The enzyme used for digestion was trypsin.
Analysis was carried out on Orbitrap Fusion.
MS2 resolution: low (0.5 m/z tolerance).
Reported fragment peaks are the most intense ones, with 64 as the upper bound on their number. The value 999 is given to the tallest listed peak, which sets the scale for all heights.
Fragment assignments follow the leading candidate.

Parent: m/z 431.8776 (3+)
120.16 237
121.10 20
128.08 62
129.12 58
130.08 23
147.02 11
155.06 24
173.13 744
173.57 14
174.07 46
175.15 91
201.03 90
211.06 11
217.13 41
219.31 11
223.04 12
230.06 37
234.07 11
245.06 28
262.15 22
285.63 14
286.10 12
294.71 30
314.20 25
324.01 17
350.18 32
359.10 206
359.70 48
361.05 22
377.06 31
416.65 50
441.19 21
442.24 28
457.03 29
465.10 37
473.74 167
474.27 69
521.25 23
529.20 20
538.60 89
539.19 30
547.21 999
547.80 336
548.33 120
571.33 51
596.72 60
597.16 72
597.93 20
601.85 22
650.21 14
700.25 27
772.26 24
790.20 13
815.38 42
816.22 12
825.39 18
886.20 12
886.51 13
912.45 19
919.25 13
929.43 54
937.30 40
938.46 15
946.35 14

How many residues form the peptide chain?
Its length is 10 residues.

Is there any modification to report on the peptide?
No, none to report.

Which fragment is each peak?
m/z 175.15: y(1)
m/z 294.71: y(4)++
m/z 359.10: y(5)++
m/z 416.65: y(6)++
m/z 473.74: y(7)++
m/z 547.21: y(8)++
m/z 596.72: y(9)++
m/z 201.03: b(2)
m/z 314.20: y(2)-NH3
m/z 442.24: y(3)-NH3
m/z 571.33: y(4)-NH3
m/z 173.13: a(2)
m/z 538.60: y(8)-H2O++ or y(8)-NH3++
m/z 120.16: immonium F

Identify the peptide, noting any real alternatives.
TVFNDEEQRR [99%]

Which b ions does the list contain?
b2.

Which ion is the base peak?
m/z 547.21 = y(8)++; the last 8 residues (FNDEEQRR), charge 2+.

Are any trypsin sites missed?
n = 1; after R9.

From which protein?
Nucleic acid-binding protein (MGN6.19, F4JXC2), residues 277 to 286; number of other genes with the same peptide: 4.